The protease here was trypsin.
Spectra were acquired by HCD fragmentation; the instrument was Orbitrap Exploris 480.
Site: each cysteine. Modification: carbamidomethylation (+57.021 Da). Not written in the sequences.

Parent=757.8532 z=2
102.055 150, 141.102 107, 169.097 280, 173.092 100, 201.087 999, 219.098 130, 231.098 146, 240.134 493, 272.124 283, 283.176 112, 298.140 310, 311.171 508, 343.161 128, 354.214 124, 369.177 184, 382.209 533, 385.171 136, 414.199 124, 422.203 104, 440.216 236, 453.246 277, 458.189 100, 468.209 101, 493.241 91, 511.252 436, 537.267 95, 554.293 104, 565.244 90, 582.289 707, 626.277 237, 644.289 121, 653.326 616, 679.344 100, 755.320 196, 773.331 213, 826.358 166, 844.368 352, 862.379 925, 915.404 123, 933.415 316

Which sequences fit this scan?
AEAPAAAAPAESTGTEA (confidence 99%)

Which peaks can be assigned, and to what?
- immonium E, 102.055
- int. AP-28, 141.102
- int. AP, 169.097
- a2, 173.092
- b2, 201.087
- y2, 219.098
- int. TE, 231.098
- int. APA, 240.134
- b3, 272.124
- int. EAP, 298.140
- int. APAA, 311.171
- b4, 369.177
- int. PAAAA, 382.209
- int. PAES, 385.171
- b5-18, 422.203
- b5, 440.216
- b6-18, 493.241
- b6, 511.252
- a7, 554.293
- y6, 565.244
- b7, 582.289
- b8, 653.326
- y9-18, 844.368
- y9, 862.379
- y10-18, 915.404
- y10, 933.415

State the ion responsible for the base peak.
Assignment for m/z 201.087: b2, i.e. the first 2 residues (AE), charge 1+.

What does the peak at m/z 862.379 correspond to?
The ion at m/z 862.379 is y9, corresponding to the last 9 residues (PAESTGTEA), charge 1+.

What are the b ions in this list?
b2, b3, b4, b5, b6, b7 and b8.